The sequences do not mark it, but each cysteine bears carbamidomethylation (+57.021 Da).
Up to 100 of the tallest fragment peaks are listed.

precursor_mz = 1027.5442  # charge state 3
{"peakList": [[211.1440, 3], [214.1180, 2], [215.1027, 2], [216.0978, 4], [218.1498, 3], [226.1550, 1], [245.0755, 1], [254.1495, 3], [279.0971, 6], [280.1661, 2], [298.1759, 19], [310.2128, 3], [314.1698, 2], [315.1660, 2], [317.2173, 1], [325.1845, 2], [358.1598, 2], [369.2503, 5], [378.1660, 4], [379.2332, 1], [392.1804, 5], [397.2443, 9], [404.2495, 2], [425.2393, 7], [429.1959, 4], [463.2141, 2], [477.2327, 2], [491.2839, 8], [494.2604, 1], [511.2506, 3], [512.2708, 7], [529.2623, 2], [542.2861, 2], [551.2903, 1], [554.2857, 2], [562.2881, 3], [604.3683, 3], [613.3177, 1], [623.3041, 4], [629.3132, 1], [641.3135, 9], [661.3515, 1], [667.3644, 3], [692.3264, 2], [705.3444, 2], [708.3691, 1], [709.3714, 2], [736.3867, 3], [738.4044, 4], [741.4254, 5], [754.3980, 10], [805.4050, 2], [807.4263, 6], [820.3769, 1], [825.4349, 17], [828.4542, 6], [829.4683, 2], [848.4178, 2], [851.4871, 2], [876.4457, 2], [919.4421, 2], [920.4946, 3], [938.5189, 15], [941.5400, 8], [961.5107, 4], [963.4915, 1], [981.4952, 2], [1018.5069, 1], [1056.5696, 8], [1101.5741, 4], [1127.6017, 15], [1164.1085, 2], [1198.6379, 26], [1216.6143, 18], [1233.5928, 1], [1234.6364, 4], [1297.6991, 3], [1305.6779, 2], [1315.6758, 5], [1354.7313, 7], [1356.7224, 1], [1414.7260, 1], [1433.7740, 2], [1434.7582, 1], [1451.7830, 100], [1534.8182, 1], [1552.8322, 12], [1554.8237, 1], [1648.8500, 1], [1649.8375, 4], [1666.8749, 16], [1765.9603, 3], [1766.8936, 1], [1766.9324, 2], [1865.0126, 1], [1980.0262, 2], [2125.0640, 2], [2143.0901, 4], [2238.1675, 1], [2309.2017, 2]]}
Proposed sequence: SPLVDELALYDVVNTPGVAADLSHISSVAK, confident
Modifications: none
Elemental formula: C137H222N34O46
Monoisotopic mass: 3079.6077 Da
Precursor mass error: +1.0 ppm
Share of listed intensity explained: 87%
Precursor neutral mass: 3079.611 Da
Peptide ends: one end was not made by the enzyme
Identified fragments:
mz,ion
211.14,PL internal
214.12,VN internal
215.10,VD internal
216.10,NT internal
218.15,y2
245.08,DE internal
254.15,PGV internal
279.10,YD internal
280.17,b3-H2O
298.18,b3
310.21,PLV internal
314.17,ELA internal
315.17,VNT internal
317.22,y3
325.18,PGVA internal
358.16,DEL internal
369.25,a4
378.17,YDV internal
379.23,b4-H2O
392.18,LYD internal
397.24,b4
404.25,y4
425.24,PLVD internal
429.20,DELA internal
477.23,YDVV internal
491.28,y5
494.26,b5-H2O
511.25,PGVAAD internal
512.27,b5
554.29,PLVDE internal
604.37,y6
613.32,a6
623.30,b6-H2O
641.31,b6
667.36,PLVDEL internal
736.39,b7-H2O
741.43,y7
754.40,b7
807.43,b8-H2O
825.43,b8
828.45,y8
938.52,b9
941.54,y9
1056.57,y10
1101.57,b10
1127.60,y11
1164.11,y23++
1198.64,y12
1216.61,b11
1297.70,y13
1315.68,b12
1354.73,y14
1433.77,y15-H2O
1434.76,y15-NH3
1451.78,y15
1534.82,y16-H2O
1552.83,y16
1648.85,y17-H2O
1649.84,y17-NH3
1666.87,y17
1766.89,b17-NH3
1865.01,y19
1980.03,y20
2143.09,y21
2238.17,y22-H2O
2309.20,y23-H2O

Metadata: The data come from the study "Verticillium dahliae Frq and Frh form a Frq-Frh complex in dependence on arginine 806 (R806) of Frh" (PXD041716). Sample source (organism): Verticillium dahliae JR2. Recorded for this sample: strain: JR2; material: mycelium; medium: simulated xylem medium; time: 2 days; extract: GFP pull-down eluate. Digestion protease: trypsin. Mass spectrometer used: Q Exactive HF. Peaks come from MaxQuant's processed lists, in which most multiply charged fragments are given as 1+.